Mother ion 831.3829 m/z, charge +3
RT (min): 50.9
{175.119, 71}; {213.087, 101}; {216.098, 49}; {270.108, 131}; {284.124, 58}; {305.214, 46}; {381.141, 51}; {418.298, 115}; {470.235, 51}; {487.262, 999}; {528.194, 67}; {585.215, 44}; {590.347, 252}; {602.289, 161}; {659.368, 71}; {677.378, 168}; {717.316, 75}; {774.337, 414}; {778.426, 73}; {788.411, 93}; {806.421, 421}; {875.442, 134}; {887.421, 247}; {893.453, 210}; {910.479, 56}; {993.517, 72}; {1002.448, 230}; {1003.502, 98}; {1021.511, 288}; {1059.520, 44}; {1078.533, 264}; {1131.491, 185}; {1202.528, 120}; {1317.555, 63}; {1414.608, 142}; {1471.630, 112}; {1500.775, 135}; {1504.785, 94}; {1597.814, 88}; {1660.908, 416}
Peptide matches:
- [TMTpro]-LGDSESQGPDAEDLGDDPSQR - confident, 99%
PTMs: a TMTpro tag on the N-terminus | Calculated mass: 2491.1271 Da | Bonds covered: 17 of 20 | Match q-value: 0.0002
Identified fragments: {"175.119": "y1", "487.262": "y4", "602.289": "y5", "717.316": "y6", "774.337": "y7", "887.421": "y8", "1002.448": "y9", "1131.491": "y10", "1202.528": "y11", "1317.555": "y12", "1414.608": "y13", "1471.630": "y14", "418.298": "b1", "590.347": "b3", "677.378": "b4", "806.421": "b5", "893.453": "b6", "1021.511": "b7", "1078.533": "b8", "470.235": "y4-NH3", "659.368": "b4-H2O", "788.411": "b5-H2O", "875.442": "b6-H2O", "1003.502": "b7-H2O", "778.426": "a5", "993.517": "a7", "213.087": "internal PD", "216.098": "internal SQ", "270.108": "internal GPD", "284.124": "internal PDA", "528.194": "internal PDAED", "305.214": "whole tag"}

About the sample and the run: The sample derives from Rattus norvegicus. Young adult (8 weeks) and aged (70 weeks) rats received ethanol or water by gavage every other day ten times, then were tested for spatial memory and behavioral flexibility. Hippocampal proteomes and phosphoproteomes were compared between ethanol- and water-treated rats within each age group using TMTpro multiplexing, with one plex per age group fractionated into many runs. Experimental condition: material: hippocampus; time: aged (70 weeks old at start); tmt mix: ethanol gavage and water gavage rats; fraction: 24. The peptides result from digestion with trypsin. Data acquired on Q Exactive HF.